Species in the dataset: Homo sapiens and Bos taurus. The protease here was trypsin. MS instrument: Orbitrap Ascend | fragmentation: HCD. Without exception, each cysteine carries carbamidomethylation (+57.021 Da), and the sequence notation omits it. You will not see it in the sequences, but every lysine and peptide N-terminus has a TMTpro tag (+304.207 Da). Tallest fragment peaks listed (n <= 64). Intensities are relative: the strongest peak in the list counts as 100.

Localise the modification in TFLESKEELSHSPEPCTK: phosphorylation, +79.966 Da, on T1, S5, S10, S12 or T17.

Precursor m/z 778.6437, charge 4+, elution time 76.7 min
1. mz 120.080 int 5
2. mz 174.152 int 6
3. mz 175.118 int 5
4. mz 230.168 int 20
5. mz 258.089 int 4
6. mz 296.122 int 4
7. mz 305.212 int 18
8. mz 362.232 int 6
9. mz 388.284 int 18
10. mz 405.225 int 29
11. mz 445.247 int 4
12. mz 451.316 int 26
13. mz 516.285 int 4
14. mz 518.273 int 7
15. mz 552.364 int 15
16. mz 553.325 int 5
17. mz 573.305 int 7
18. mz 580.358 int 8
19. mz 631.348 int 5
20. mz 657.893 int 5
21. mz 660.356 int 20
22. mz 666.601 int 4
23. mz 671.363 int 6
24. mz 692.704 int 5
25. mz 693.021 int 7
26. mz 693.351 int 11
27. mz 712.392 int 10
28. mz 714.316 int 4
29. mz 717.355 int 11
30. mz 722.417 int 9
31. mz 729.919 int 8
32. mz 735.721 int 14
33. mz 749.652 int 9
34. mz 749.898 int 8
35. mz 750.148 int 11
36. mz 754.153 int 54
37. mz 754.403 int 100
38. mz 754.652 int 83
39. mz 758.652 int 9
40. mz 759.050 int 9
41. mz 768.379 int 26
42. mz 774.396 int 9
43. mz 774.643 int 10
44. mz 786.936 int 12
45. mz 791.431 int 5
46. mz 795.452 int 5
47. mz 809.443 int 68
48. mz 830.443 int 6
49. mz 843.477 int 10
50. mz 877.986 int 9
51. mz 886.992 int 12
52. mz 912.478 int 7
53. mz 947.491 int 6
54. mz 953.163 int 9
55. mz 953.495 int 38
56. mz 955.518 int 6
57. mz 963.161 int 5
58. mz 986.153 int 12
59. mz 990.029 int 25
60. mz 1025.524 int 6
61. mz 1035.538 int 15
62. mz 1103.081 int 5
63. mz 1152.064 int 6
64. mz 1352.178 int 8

The site is S12, and the peptide is written TFLESKEELSHS[+79.9663]PEPCTK. The evidence from b10++ at 886.992 and b11++ at 955.518 fits S12 and not S10. The signal assigned to y4++ at 405.225, b14+++ at 768.379 and y4+ at 809.443 is compatible with S12 and not with T17. For b8++ at 786.936, b9++ at 843.477 and b10++ at 886.992, S12 gives a match and placement on S5 gives none.

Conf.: highly likely, 95%
Peak labels:
imm F: 120.080
internal-PC: 258.089
tag ion: 305.212
y4++: 405.225
y1+: 451.316
y6++: 518.273
y2+: 552.364
b2+: 553.325
b6++: 657.893
b12+++: 693.021
b12+++ M+1: 693.351
y3+: 712.392
b7++: 722.417
precursor-H3PO4++++: 754.153
precursor-H3PO4++++ M+1: 754.403
precursor-H3PO4++++ M+2: 754.652
b14+++: 768.379
precursor-NH3++++: 774.396
precursor-NH3++++ M+1: 774.643
b8++: 786.936
y4-H2O+: 791.431
b4+: 795.452
y4+: 809.443
b9++: 843.477
b10-H2O++: 877.986
b10++: 886.992
b11++: 955.518
b12-H3PO4++: 990.029
y6+: 1035.538
b14-H3PO4++: 1103.081
b14++: 1152.064